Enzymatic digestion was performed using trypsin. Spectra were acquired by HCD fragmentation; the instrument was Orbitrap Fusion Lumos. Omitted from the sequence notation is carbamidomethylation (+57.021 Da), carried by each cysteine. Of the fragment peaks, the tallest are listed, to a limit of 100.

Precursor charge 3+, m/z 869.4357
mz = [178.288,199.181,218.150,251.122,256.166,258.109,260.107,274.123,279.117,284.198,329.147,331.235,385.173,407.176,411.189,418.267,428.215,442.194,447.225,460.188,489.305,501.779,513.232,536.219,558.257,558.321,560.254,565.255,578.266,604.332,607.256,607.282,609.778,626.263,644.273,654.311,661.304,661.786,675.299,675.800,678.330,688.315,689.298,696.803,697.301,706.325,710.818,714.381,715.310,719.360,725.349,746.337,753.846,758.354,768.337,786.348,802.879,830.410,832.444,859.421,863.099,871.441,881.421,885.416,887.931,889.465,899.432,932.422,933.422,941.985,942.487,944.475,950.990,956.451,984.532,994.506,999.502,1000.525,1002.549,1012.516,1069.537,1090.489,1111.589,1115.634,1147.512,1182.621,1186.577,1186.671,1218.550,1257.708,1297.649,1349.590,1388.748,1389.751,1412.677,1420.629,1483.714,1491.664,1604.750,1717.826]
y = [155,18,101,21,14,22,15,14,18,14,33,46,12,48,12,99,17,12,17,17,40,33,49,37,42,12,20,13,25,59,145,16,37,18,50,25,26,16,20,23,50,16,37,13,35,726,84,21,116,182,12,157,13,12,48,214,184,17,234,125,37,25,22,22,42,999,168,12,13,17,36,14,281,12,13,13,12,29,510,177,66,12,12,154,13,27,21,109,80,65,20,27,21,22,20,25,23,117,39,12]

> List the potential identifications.
1) FMQEAVPEGTGAMAAIIGLDDASIAK: very high

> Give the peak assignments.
[(889.465, "y9"), (706.325, "b6"), (1002.549, "y10"), (950.990, "y20^2"), (832.444, "y8"), (786.348, "b7-NH3"), (719.360, "y7"), (1115.634, "y11"), (607.256, "b5"), (1491.664, "b15"), (1186.671, "y12"), (218.150, "y2"), (418.267, "y4"), (1218.550, "b12"), (1257.708, "y13"), (604.332, "y6"), (678.330, "a6"), (513.232, "internal PEGTGA"), (407.176, "b3"), (331.235, "y3"), (489.305, "y5"), (1604.750, "b16"), (536.219, "b4"), (689.298, "b6-NH3"), (942.487, "y20-H2O^2 M+1"), (501.779, "y10^2"), (329.147, "internal QEA"), (1000.525, "y21^2"), (1349.590, "b13"), (1420.629, "b14"), (258.109, "internal QE"), (1389.751, "y14 M+1"), (1388.748, "y14"), (251.122, "a2"), (279.117, "b2"), (428.215, "internal QEAV"), (460.188, "internal MQEA"), (941.985, "y20-H2O^2"), (688.315, "b6-H2O"), (260.107, "internal MQ"), (284.198, "internal IIG"), (274.123, "internal AMA"), (256.166, "internal AAI"), (984.532, "y10-H2O"), (1147.512, "b11"), (933.422, "b8 M+1"), (385.173, "internal PEGT"), (932.422, "b8"), (442.194, "internal PEGTG"), (558.321, "y11^2"), (1090.489, "b10"), (1717.826, "b17")]

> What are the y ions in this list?
y2, y3, y4, y5, y6, y7, y8, y9, y10, y11, y12, y13, y14, y20 and y21.

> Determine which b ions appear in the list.
b2, b3, b4, b5, b6, b8, b10, b11, b12, b13, b14, b15, b16 and b17.

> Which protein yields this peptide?
Malonyl CoA-acyl carrier protein transacylase (fabD, P0AAI9), residues 120 to 145.